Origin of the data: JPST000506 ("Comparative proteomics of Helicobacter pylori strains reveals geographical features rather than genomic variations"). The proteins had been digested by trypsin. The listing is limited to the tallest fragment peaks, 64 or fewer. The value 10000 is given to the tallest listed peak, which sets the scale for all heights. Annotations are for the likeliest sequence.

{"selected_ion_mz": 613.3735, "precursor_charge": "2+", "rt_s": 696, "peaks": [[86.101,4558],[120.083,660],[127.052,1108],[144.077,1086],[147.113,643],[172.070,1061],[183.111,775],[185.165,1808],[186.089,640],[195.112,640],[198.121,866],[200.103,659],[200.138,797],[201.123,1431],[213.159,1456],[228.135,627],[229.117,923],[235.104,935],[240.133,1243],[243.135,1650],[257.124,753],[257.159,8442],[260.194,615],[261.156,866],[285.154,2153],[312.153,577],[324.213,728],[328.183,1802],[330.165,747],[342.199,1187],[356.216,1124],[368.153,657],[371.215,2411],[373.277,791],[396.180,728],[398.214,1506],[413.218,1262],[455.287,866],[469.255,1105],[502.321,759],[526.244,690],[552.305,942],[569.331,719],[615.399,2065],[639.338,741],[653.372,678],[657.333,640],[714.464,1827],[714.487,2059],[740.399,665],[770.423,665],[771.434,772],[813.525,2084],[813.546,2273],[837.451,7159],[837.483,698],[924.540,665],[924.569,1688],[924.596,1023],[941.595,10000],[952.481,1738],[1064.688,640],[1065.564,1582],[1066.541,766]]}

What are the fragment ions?
144.077 = a1 | 147.113 = y1 | 172.070 = b1 | 257.159 = a2 | 260.194 = y2 | 285.154 = b2 | 342.199 = internal VLE | 356.216 = internal LEL | 373.277 = y3 | 396.180 = b3-NH3 | 413.218 = b3 | 455.287 = internal VLEL | 502.321 = y4 | 615.399 = y5 | 714.487 = y6 | 813.546 = y7 | 924.569 = y8-NH3 | 941.595 = y8

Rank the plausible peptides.
[Carbamidomethyl]-NIQVVLELLK (fairly high)